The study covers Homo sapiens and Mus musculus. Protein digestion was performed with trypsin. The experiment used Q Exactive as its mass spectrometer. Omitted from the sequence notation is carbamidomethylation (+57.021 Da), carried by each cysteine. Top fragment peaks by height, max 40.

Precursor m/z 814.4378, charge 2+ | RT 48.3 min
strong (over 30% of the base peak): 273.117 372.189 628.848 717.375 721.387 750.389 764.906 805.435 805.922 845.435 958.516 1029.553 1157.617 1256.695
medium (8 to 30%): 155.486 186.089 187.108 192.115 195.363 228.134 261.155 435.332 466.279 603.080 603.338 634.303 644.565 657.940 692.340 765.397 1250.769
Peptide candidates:
- VSGQVQALQNHYRK (0.99)
Elemental formula: C70H114N24O21 | Calculated monoisotopic mass: 1626.8590 Da | Bonds covered: 10 of 13 | From protein: DNA-directed RNA polymerase, mitochondrial (POLRMT, O00411) | Residues: 519-532 | Measured neutral mass: 1626.861 Da
Annotation:
m/z 186.089: int GQ
m/z 187.108: b2
m/z 228.134: int QV
m/z 372.189: b4
m/z 466.279: y3
m/z 603.338: y4
m/z 628.848: y10^2
m/z 717.375: y5
m/z 721.387: y12^2
m/z 764.906: y13^2
m/z 805.435: p-H2O^2
m/z 805.922: p-NH3^2
m/z 845.435: y6
m/z 958.516: y7
m/z 1029.553: y8
m/z 1157.617: y9
m/z 1256.695: y10